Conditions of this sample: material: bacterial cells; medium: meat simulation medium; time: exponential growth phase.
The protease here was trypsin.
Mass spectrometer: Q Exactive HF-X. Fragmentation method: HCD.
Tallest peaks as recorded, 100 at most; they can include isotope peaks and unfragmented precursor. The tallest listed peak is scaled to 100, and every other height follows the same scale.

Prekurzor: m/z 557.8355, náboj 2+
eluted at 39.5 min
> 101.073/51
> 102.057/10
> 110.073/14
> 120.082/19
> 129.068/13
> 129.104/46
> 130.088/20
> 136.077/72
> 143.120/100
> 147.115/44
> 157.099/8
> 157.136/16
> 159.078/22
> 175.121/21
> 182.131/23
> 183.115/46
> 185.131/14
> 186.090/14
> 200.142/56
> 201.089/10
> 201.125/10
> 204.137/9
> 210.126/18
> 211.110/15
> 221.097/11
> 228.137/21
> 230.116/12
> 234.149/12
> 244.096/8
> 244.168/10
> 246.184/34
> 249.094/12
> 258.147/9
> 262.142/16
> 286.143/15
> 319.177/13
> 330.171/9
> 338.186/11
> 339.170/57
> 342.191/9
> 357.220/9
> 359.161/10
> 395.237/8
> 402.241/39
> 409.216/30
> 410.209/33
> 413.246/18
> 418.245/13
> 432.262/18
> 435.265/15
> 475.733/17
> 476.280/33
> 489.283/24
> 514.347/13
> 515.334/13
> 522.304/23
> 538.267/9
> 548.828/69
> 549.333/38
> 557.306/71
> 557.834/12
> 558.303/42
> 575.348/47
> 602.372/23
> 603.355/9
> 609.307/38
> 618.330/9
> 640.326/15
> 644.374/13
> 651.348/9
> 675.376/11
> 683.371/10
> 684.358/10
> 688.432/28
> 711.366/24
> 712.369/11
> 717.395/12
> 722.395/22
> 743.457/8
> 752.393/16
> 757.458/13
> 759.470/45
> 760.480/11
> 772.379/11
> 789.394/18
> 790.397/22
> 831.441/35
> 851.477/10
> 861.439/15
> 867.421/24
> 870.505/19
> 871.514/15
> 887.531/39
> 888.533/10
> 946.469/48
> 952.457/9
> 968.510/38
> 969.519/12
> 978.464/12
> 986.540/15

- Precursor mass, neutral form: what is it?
  (m/z − 1.00728) × 2 = 1113.656 Da.

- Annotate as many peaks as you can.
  {"147.115": "y1 +K", "246.184": "y2 +V", "476.280": "y4 +TE", "575.348": "y5 +V", "688.432": "y6 +I", "759.470": "y7 +A", "887.531": "y8 +Q", "228.137": "b2 +QV", "129.104": "y1-H2O", "130.088": "y1-NH3", "357.220": "y3-H2O", "870.505": "y8-NH3", "435.265": "y8-H2O++", "210.126": "b2-H2O", "211.110": "b2-NH3", "338.186": "b3-H2O", "339.170": "b3-NH3", "410.209": "b4-NH3", "851.477": "b8-H2O", "101.073": "a1", "200.142": "a2", "548.828": "parent-H2O++", "557.834": "parent++", "330.171": "int VTE", "102.057": "imm E", "549.333": "parent-H2O++ isotope", "760.480": "y7 isotope", "871.514": "y8-NH3 isotope", "888.533": "y8 isotope"}

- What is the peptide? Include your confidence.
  {"QVQAIVTEVK": 0.99}
Another precursor seems to contribute: HIDTAAIYGNEASVGR [z=3] - y1 175.121, y4 418.245, y5 489.283, b5 538.267, b6 609.307, y6 618.330, b7 722.395, y8 789.394, y9 952.457